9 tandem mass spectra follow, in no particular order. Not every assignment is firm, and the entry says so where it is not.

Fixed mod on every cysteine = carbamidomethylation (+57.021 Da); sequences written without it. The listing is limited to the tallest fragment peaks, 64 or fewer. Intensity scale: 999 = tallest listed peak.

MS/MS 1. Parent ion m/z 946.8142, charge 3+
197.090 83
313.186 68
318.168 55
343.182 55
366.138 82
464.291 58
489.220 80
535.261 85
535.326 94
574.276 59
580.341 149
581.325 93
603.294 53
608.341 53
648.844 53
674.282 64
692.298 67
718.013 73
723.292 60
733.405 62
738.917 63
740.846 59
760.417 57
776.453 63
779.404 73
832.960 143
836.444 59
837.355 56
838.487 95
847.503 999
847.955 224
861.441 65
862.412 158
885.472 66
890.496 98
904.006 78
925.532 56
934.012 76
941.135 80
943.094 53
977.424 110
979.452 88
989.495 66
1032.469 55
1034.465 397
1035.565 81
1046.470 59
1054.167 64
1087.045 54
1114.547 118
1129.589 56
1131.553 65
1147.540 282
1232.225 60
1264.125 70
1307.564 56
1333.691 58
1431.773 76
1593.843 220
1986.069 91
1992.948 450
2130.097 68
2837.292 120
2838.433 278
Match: SPKPVAPVAPPFSSSSGVLGNGLCELDR (fairly high, 90%)
Modified residues: only the fixed ones; Chemical formula: C124H200N34O40S; Cleavages seen: 7 of 27; Stretches of unproven order: S1-K3, P4-A6, P7-V8, P10-G17, V18-N21, G22-L23, C24-R28
Peak labels: 692.298 -> y5; 862.412 -> y7; 313.186 -> b3; 580.341 -> b6; 776.453 -> b8; 847.503 -> b9; 1593.843 -> b17; 674.282 -> y5-H2O; 1431.773 -> b15-H2O; 2130.097 -> b23-NH3; 941.135 -> precursor-NH3³⁺; 2838.433 -> precursor; 535.326 -> internal-PVAPVA

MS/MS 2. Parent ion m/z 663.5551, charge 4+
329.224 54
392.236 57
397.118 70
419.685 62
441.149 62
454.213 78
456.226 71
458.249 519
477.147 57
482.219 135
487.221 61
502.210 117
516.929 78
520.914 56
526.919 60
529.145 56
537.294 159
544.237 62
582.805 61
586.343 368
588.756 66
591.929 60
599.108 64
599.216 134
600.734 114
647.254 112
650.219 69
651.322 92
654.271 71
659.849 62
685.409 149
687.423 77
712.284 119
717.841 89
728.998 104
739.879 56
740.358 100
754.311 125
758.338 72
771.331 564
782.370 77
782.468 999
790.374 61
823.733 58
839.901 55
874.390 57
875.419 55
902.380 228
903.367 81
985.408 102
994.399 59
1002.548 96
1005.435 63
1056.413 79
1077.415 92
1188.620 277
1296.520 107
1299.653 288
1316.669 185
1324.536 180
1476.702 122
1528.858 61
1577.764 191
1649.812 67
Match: LCAHMSAMTATCQDAGYPVKPWR (high, 99%)
Modified residues: only the fixed ones; Chemical formula: C113H175N33O33S4; Cleavages seen: 15 of 22; Stretches of unproven order: L1-H4, M5-S6, G16-Y17, P21-R23
Peak labels: 458.249 -> y3; 586.343 -> y4; 685.409 -> y5; 782.468 -> y6; 1002.548 -> y8; 537.294 -> y9²⁺; 1188.620 -> y10; 1316.669 -> y11; 1476.702 -> y12; 1577.764 -> y13; 875.419 -> y15²⁺; 651.322 -> y17³⁺; 482.219 -> b4; 771.331 -> b7; 902.380 -> b8; 502.210 -> b9²⁺; 1299.653 -> y11-NH3; 985.408 -> b9-H2O

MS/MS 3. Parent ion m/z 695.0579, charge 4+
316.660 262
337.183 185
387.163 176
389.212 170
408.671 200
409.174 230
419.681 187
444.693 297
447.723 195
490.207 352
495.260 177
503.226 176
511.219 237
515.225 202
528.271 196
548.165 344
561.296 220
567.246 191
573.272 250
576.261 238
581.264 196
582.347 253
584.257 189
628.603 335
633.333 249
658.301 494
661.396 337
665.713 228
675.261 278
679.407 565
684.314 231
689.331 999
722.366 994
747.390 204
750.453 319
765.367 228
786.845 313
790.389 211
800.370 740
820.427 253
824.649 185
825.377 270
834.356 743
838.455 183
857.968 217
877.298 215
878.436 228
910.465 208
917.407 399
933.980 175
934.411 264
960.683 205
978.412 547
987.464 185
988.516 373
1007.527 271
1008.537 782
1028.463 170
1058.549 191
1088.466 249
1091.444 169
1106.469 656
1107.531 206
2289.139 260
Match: CGVCQKTVYFAEEVQCEGNSFHK (fairly high, 90%)
Modified residues: only the fixed ones; Chemical formula: C118H177N33O39S3; Cleavages seen: 6 of 22; Stretches of unproven order: C1-T7, V8-E13, C16-E17, N19-K23
Peak labels: 316.660 -> y5²⁺; 689.331 -> y6; 978.412 -> y8; 1106.469 -> y9; 834.356 -> b7; 786.845 -> b13²⁺; 800.370 -> y7-H2O; 1088.466 -> y9-H2O; 408.671 -> b7-H2O²⁺; 409.174 -> b7-NH3²⁺; 511.219 -> internal-YFAE

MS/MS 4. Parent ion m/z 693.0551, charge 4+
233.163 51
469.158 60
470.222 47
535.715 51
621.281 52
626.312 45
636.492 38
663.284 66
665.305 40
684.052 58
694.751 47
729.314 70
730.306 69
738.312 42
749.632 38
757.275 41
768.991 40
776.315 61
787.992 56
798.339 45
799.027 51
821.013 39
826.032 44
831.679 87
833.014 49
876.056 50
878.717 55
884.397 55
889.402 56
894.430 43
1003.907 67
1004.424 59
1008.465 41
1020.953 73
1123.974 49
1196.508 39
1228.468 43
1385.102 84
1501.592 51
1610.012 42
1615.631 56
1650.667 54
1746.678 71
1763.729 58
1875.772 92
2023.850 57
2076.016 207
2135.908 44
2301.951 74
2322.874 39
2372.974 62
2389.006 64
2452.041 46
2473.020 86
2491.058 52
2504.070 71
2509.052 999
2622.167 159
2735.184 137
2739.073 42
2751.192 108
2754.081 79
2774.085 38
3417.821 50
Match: FIGNCHPDHLHCCINMKELEGST (fairly high, 90%)
Modified residues: only the fixed ones; Chemical formula: C115H177N35O37S4; Cleavages seen: 7 of 22; Stretches of unproven order: N4-H6, P7-I14, K17-T23
Peak labels: 894.430 -> y8; 1008.465 -> y9; 1020.953 -> y17²⁺; 2452.041 -> y20; 2509.052 -> y21; 2622.167 -> y22; 729.314 -> b6; 1875.772 -> b15; 1003.907 -> b16²⁺; 2023.850 -> y17-NH3; 2491.058 -> y21-H2O; 1123.974 -> b18-NH3²⁺; 233.163 -> a2; 1385.102 -> precursor²⁺

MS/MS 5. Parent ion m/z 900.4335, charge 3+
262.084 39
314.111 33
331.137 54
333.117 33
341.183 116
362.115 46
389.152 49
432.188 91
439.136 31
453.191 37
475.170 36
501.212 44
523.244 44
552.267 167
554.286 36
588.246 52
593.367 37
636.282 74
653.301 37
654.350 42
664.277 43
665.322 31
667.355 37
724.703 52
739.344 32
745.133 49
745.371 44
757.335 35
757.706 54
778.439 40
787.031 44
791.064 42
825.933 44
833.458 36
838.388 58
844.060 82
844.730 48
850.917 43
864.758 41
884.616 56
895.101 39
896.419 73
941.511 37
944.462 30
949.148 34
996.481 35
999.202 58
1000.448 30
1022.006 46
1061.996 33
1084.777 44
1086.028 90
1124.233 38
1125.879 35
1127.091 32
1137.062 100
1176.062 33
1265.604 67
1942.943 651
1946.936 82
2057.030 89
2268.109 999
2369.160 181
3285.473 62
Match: AVCTPDIGGQGNTASTVEYILHHMK (fairly high, 90%)
Modified residues: only the fixed ones; Chemical formula: C115H183N33O38S2; Cleavages seen: 8 of 24; Stretches of unproven order: A1-C3, D6-I7, G8-Q10, G11-E18, H22-K25
Peak labels: 552.267 -> y4; 778.439 -> y6; 941.511 -> y7; 850.917 -> y15²⁺; 1942.943 -> y18; 1086.028 -> y20²⁺; 2268.109 -> y21; 2369.160 -> y22; 432.188 -> b4; 1176.062 -> y22-H2O²⁺; 739.344 -> b7-H2O; 262.084 -> internal-CT

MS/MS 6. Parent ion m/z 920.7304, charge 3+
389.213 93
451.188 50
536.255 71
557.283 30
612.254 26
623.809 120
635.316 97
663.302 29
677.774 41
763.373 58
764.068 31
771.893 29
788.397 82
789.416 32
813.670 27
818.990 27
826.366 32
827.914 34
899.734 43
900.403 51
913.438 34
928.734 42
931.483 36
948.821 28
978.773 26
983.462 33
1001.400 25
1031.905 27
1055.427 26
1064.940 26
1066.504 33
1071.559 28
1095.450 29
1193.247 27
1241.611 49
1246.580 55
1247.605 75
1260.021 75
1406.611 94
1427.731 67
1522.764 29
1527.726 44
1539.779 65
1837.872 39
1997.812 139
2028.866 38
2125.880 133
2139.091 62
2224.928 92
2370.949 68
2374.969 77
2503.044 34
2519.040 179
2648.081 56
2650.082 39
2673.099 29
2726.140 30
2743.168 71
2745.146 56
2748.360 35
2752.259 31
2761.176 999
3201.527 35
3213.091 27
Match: LQFM(+15.99)VQGCENMCPSMNLFSHGTR (fairly high, 90%)
Modified residues: oxidation on M4; Chemical formula: C114H178N34O36S5; Cleavages seen: 10 of 22; Stretches of unproven order: L1-Q2, G7-E9, N10-M11, P13-M15, N16-F18, S19-R23
Peak labels: 557.283 -> y5; 931.483 -> y8; 1246.580 -> y11; 623.809 -> y11²⁺; 1406.611 -> y12; 826.366 -> y14²⁺; 1997.812 -> y17; 2125.880 -> y18; 2224.928 -> y19; 2519.040 -> y21; 1260.021 -> y21²⁺; 389.213 -> b3; 536.255 -> b4; 635.316 -> b5; 763.373 -> b6

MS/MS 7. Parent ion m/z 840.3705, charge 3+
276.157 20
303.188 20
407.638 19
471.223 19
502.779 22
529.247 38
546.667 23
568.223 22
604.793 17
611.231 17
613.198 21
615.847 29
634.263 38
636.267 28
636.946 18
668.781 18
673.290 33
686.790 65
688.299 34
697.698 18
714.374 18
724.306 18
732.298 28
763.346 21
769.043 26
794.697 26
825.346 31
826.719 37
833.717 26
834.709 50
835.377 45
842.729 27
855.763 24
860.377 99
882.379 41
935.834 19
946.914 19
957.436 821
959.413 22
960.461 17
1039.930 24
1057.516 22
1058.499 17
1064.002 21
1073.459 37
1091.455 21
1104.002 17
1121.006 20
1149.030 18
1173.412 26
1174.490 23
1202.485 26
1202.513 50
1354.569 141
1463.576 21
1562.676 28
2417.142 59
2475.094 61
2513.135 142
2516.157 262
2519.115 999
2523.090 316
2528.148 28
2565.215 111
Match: RGEQCVDIDECTVPPYCHQR (fairly high, 90%)
Modified residues: only the fixed ones; Chemical formula: C102H159N33O36S3; Cleavages seen: 6 of 19; Stretches of unproven order: R1-Q4, C5-D9, C11-T12, P15-R20
Peak labels: 860.377 -> y6; 957.436 -> y7; 471.223 -> b4; 1073.459 -> b9; 1202.513 -> b10; 1463.576 -> b12; 732.298 -> b12²⁺; 1562.676 -> b13

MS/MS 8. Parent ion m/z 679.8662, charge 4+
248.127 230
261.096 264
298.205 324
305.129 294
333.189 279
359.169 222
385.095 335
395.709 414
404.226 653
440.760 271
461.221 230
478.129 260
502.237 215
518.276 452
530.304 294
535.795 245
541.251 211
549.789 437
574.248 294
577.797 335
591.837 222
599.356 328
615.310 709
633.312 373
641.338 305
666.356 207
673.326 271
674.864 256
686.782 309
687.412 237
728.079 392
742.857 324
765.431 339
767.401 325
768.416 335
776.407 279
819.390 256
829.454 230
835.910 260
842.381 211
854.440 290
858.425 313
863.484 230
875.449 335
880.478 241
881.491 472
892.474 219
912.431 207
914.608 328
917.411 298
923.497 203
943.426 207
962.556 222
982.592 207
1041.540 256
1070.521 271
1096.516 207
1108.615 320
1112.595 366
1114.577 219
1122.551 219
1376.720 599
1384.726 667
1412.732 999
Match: YSPHCKLLIVSNPVDILTYVAWK (fairly high, 90%)
Modified residues: only the fixed ones; Chemical formula: C128H198N30O33S; Cleavages seen: 8 of 22; Stretches of unproven order: Y1-I9, V10-N12, P13-V14, D15-I16, Y19-V20, W22-K23
Peak labels: 333.189 -> y2; 404.226 -> y3; 666.356 -> y5; 767.401 -> y6; 880.478 -> y7; 1108.615 -> y9; 1112.595 -> b9; 1412.732 -> b12; 641.338 -> b11-NH3²⁺; 1384.726 -> a12

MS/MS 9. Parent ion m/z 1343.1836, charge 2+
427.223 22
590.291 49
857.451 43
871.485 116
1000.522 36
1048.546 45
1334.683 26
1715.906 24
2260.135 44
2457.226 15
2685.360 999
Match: VQAQYPGICINNEVVEPSAEQIVK (low, 60%)
Peak labels: 871.485 -> y8; 1000.522 -> y9; 1048.546 -> y19²⁺; 427.223 -> b4; 590.291 -> b5; 857.451 -> b8; 1334.683 -> precursor-NH3²⁺; 2685.360 -> precursor

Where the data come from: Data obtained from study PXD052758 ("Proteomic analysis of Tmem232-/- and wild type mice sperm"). The sample was taken from Mus musculus. The study asks how loss of the transmembrane protein TMEM232 causes immotile, malformed sperm and male infertility in mice. Sperm from caudal epididymides of three Tmem232 knockout and three wild-type adult mice were compared by TMT-labelled quantitative proteomics. The sample was digested using trypsin. The instrument used was timsTOF Pro. The peak lists were processed by MaxQuant, which moves fragments of known charge to their 1+ m/z.